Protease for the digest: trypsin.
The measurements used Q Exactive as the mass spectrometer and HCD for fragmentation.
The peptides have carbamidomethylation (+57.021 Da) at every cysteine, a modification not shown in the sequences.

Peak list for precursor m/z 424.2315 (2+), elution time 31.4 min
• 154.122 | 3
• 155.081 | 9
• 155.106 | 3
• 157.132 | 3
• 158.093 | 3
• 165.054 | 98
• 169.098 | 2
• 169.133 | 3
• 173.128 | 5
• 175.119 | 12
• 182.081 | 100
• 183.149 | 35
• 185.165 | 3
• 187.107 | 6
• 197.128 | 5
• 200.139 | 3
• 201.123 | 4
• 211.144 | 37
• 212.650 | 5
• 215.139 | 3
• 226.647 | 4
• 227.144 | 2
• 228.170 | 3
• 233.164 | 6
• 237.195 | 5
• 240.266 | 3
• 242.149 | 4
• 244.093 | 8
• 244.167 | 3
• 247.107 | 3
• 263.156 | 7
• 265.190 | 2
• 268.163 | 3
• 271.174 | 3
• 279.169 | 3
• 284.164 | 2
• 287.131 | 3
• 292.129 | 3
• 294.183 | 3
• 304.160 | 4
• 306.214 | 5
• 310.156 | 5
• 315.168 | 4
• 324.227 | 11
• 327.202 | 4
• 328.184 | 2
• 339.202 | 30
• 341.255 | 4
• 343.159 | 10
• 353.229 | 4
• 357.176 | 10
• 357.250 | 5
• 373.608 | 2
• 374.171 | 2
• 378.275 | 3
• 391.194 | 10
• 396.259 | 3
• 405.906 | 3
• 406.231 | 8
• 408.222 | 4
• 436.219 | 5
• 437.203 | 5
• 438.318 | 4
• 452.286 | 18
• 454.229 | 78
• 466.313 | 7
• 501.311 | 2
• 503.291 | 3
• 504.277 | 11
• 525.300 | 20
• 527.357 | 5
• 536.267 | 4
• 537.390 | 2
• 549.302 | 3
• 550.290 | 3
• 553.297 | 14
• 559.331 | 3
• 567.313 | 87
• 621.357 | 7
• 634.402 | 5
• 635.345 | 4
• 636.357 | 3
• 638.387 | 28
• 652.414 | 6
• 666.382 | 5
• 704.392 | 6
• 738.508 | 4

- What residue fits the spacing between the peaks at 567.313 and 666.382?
  They sit 99.069 apart, and that matches valine (V) (residue mass 99.068).

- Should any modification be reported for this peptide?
  No, nothing to report.

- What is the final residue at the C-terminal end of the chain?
  That is tyrosine (Y).

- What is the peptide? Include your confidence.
  * NPELLVY, 0.90

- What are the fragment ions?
  y1 182.081, y5 636.357, b4 454.229, b5 567.313, b6 666.382, b4-H2O 436.219, b4-NH3 437.203, b5-H2O 549.302, b5-NH3 550.290, a6 638.387

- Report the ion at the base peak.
  The signal at m/z 182.081 is annotated y1: the last residue (Y), charge 1+.

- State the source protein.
  Uncharacterized protein LOC104245526 (LOC104245526, A0A1U7Y5P7, Nicotiana sylvestris), residues 139 to 145.

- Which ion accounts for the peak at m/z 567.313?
  The signal at m/z 567.313 corresponds to b5, namely the first 5 residues (NPELL), charge 1+.